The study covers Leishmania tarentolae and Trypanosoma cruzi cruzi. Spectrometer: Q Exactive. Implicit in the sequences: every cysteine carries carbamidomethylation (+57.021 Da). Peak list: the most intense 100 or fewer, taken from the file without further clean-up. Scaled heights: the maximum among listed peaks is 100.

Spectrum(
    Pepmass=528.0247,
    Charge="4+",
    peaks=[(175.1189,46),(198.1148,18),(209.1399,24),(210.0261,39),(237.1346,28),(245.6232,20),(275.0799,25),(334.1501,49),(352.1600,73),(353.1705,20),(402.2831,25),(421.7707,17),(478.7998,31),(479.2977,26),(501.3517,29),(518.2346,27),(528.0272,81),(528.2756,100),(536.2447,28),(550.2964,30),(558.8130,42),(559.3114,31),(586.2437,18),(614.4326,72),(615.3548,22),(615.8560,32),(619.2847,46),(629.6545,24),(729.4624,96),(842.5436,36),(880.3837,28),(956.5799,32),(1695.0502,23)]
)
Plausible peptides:
1. HVDPSTNELCNLDLVKVR (very strong, 99%)
Molecular formula: C89H149N27O30S; Mass error: +0.6 ppm; Intensity explained: 87%; Bond coverage: 12 of 17; Observed mass: 2108.070 Da
Fragment matches:
- y1, 175.1189
- a2, 209.1399
- b2, 237.1346
- internal CN, 275.0799
- b3-H2O, 334.1501
- b3, 352.1600
- y3, 402.2831
- y7++, 421.7707
- y8++, 478.7998
- y8++ isotope, 479.2977
- y4, 501.3517
- b5-H2O, 518.2346
- p++++, 528.0272
- p++++ isotope, 528.2756
- b5, 536.2447
- y9-NH3++, 550.2964
- y9++, 558.8130
- y9++ isotope, 559.3114
- y5, 614.4326
- y10++, 615.3548
- y10++ isotope, 615.8560
- b6-H2O, 619.2847
- y6, 729.4624
- y7, 842.5436
- b8, 880.3837
- y8, 956.5799